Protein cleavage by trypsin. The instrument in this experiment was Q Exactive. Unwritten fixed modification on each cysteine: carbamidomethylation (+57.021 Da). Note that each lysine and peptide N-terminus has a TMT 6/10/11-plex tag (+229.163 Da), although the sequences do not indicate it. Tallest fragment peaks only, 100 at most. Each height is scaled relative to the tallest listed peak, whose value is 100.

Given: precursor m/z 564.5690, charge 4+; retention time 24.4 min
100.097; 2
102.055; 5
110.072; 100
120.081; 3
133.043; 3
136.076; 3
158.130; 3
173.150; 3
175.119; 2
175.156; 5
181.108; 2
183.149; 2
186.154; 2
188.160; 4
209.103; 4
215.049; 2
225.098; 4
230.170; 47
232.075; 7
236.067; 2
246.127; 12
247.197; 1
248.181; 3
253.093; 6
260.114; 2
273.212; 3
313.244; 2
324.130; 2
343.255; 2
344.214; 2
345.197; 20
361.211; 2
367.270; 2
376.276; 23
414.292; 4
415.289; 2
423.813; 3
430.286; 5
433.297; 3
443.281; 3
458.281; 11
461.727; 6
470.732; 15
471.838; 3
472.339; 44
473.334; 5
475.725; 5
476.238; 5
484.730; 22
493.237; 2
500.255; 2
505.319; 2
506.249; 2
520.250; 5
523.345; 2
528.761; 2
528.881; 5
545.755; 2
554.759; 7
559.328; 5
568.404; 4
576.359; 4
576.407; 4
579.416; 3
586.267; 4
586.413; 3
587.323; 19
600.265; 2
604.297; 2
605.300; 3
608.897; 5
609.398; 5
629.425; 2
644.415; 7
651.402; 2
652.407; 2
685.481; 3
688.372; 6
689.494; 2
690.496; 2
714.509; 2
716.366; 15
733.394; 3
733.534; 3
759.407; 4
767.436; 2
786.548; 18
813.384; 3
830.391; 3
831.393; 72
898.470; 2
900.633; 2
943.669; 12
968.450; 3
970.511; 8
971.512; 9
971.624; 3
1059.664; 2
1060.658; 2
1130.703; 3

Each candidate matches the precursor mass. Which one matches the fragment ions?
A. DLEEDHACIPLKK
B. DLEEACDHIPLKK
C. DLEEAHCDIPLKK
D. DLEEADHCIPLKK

A - DLEEDHACIPLKK.

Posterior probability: 99%
Fragment matches:
mz,ion
376.28,y1+
733.53,y2+
367.27,y2++
423.81,y3++
943.67,y4+
472.34,y4++
528.88,y5++
608.90,y6++
644.42,y7++
345.20,b1+
458.28,b2+
587.32,b3+
716.37,b4+
831.39,b5+
968.45,b6+
484.73,b6++
520.25,b7++
600.27,b8++
813.38,b5-H2O+
475.73,b6-H2O++
430.29,a2+
559.33,a3+
688.37,a4+
181.11,HA-CO internal
209.10,HA internal
225.10,DH-CO internal
232.08,AC internal
253.09,DH internal
324.13,DHA internal
568.40,PLK internal
102.06,immonium E
110.07,immonium H
133.04,immonium C(cam)
230.17,tag ion
609.40,y6++ iso1